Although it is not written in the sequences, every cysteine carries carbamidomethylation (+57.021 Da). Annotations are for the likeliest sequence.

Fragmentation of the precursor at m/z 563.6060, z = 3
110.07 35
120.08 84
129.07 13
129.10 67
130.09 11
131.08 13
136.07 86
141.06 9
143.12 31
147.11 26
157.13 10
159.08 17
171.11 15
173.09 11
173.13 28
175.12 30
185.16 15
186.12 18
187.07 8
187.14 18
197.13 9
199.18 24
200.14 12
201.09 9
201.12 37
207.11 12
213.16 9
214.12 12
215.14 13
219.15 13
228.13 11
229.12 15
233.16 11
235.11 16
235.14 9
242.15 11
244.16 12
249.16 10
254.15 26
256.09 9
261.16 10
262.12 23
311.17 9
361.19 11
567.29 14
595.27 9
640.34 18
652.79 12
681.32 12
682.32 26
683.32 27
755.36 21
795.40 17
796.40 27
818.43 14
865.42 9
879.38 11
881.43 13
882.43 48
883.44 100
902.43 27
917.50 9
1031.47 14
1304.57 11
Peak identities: {"Imm-F": 120.08, "a2": 131.08, "Imm-Y": 136.07, "b2-H2O": 141.06, "b2": 159.08, "y1": 175.12, "a3": 244.16, "b3-H2O": 254.15, "y10(2+)": 595.27, "y5": 640.34, "y11(2+)": 652.79, "y6": 755.36, "y7": 902.43, "y8": 1031.47, "y11": 1304.57}
Likeliest peptide: GTLIDGTEFDSSYKR (0.99)
Mods: none; Elemental formula: C73H113N19O27; Calculated monoisotopic mass: 1687.8053 Da; Precursor error: -5.4 ppm; Share of listed intensity explained: 30%; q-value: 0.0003; Precursor neutral mass: 1687.796 Da

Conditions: Experimental condition: organism: human gut metagenome; material: feces (ex vivo cultured gut microbiota). The enzyme used for digestion was trypsin. Data were collected with HCD fragmentation on Orbitrap Exploris 480.